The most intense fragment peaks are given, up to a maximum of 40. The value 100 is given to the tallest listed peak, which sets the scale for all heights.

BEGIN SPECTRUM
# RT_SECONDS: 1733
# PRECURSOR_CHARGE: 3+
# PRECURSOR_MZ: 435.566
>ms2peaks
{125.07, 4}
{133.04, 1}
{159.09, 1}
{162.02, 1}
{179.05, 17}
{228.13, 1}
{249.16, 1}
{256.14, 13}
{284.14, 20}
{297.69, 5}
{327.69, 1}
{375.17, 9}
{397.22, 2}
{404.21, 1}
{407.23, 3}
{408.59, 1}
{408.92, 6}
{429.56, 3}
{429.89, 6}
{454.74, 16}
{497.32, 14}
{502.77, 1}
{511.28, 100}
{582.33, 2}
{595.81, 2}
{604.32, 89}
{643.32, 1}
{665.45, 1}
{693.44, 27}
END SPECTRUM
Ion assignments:
159.09  Imm-W
256.14  a2
284.14  b2
327.69  b5^2+
397.22  b3
404.21  y6^2+
429.56  prec-18^3+
429.89  prec-17^3+
454.74  y7^2+
502.77  y8-17^2+
511.28  y8^2+
595.81  y9-17^2+
604.32  y9^2+
Match: PWITRQNFSR
Confidence: very strong, 99%
PTMs: none
Calculated monoisotopic mass: 1303.6786 Da
Cleavages seen: 5 of 9
Measured neutral mass: 1303.676 Da
Order taken from the database: Q6-R10

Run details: Fragmented using HCD. Origin: chemical peptide synthesis.